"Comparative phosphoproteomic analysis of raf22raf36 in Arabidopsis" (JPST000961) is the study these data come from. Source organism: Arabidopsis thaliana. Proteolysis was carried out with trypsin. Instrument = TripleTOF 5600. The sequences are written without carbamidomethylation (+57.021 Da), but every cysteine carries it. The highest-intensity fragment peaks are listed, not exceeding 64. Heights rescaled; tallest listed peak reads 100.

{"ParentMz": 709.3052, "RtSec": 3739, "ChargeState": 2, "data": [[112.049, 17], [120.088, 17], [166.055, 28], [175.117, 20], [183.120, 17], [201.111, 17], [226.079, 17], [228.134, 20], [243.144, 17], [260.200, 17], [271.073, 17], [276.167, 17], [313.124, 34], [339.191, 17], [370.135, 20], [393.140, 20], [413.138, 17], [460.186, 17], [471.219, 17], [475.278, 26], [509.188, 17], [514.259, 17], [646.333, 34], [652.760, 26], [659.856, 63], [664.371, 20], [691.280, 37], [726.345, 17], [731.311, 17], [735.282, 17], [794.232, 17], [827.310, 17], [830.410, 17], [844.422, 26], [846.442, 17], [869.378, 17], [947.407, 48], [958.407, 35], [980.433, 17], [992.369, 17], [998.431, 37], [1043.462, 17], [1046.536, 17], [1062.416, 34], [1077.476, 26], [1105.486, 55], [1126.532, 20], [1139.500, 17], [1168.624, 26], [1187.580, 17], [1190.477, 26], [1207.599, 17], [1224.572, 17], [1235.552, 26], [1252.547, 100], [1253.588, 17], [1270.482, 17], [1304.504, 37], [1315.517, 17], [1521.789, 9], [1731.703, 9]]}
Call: INQDTDRDFFM[Oxidation]
P(correct): 99%
Alternative assignments: none in contention
Mods: oxidation on M11
Chemical formula: C60H88N16O22S
Monoisotopic mass: 1416.5980 Da
Intensity explained: 36%
Bond coverage: 8 of 10
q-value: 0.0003
Measured neutral mass: 1416.596 Da
Cleavage: one end was not made by the enzyme
Order taken from the database: T5-D6, R7-D8
Fragment matches: {"166.06": "y1", "228.13": "b2", "313.12": "y2", "460.19": "y3", "471.22": "b4", "652.76": "y10++", "731.31": "y5", "947.41": "y7", "958.41": "b8", "1062.42": "y8", "1105.49": "b9", "1190.48": "y9", "1235.55": "b10-NH3", "1252.55": "b10", "1304.50": "y10"}